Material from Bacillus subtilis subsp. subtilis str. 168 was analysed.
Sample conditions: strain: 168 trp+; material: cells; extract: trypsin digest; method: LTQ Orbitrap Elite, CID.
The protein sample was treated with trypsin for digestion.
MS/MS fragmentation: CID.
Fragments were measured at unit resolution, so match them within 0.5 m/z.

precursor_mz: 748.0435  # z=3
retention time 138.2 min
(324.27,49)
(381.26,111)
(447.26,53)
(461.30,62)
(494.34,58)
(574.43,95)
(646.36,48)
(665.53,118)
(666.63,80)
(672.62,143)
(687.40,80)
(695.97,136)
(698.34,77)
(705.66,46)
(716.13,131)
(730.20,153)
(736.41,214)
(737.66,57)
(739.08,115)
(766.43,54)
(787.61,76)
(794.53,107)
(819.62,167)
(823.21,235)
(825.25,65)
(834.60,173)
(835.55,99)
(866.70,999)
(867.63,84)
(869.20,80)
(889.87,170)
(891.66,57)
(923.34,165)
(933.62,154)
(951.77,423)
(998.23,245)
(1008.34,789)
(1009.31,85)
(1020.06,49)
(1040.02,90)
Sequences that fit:
- QVLGLSADELH[+57.0215]EVFAEWNK [less likely, 30%]
- QVLGLSADELHEVFAE[+57.0215]WNK [less likely, 25%]
- QVLGLSADELHE[+57.0215]VFAEWNK [less likely, 10%]
- another sequence or form [less likely, 35%]
The fragments leave the site open.
Fragment matches for the leading candidate:
866.70,y14^2
1008.34,y17^2
951.77,y16^2
823.21,y13^2
923.34,y15^2
730.20,y11^2
672.62,y17^3
716.13,b13-H2O^2
665.53,y10^2
381.26,b4-NH3
794.53,y6
787.61,y12^2
494.34,b5-NH3
766.43,b8-H2O
447.26,y3
705.66,y18^3